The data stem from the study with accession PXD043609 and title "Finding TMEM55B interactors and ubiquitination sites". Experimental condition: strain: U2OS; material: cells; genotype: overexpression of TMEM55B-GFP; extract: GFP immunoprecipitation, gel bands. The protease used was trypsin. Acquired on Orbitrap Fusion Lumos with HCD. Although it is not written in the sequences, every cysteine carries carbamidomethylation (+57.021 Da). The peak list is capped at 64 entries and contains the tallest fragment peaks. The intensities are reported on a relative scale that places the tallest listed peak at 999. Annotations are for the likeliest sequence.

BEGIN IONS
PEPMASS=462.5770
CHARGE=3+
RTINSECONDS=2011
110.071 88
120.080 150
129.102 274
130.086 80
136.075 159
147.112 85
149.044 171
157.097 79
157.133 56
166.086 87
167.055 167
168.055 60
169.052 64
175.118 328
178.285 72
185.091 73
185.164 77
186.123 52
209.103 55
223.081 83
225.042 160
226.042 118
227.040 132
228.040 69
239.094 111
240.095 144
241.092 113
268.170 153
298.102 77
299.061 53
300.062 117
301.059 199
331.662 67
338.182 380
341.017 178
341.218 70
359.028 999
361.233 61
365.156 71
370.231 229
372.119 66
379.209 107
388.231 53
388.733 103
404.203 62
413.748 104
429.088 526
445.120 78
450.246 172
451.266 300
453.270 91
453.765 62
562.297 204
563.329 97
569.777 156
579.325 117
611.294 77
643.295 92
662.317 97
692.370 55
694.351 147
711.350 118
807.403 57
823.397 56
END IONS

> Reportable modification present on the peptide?
No, none to report.

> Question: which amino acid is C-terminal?
It is arginine (R).

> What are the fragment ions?
175.118: y1 +R
338.182: y2 +Y
451.266: y3 +I
579.325: y4 +Q
694.351: y5 +D
823.397: y6 +E
379.209: b3 +LQH
450.246: b4 +A
563.329: b5 +L
692.370: b6 +E
807.403: b7 +D
404.203: b7++
562.297: y4-NH3
110.071: immonium H
136.075: immonium Y

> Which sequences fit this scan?
LQHALEDQIYR
Confidence in the match: 0.99

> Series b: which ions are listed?
b3, b4, b5, b6 and b7.

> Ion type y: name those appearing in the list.
y1, y2, y3, y4, y5 and y6.

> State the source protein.
Nonsense-mediated mRNA decay factor SMG8 (SMG8, Q8ND04), residues 300 to 310.

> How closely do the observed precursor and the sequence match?
m/z calculated: 462.5772. Resulting error: -0.5 ppm.